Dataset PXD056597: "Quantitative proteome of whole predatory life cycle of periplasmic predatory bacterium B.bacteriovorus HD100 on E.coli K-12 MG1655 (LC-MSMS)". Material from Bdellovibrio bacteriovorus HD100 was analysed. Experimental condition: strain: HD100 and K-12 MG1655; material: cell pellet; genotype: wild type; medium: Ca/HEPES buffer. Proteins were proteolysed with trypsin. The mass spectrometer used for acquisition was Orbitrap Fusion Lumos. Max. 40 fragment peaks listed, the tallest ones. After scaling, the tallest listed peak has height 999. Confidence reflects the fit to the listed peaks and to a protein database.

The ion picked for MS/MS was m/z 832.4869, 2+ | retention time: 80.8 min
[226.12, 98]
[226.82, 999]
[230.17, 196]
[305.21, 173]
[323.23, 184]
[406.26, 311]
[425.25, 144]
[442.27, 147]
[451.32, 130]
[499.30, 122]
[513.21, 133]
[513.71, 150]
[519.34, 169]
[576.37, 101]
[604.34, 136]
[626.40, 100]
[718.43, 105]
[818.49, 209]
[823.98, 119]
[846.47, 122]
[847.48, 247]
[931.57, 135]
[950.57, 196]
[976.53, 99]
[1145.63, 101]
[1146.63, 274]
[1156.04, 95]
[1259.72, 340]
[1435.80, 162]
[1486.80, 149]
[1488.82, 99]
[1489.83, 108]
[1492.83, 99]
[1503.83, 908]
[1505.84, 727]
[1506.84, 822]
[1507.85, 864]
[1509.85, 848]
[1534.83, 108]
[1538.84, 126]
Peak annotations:
442.27 → y4
499.30 → y5
846.47 → y8
1145.63 → y11
406.26 → b1
519.34 → b2
576.37 → b3
818.49 → b5
931.57 → b6
425.25 → y4-NH3
305.21 → intact tag
Best hit: [TMTpro]-TLGIELYAGPGLR
Probability correct: 99%
Chemical formula: C70[13C]7H127N17[15N]2O21 | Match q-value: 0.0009 | Protein: Outer membrane protein beta-barrel domain-containing protein (Bd3043, Q6MIV4) | Location: 90-102 | Neutral mass: 1662.959 Da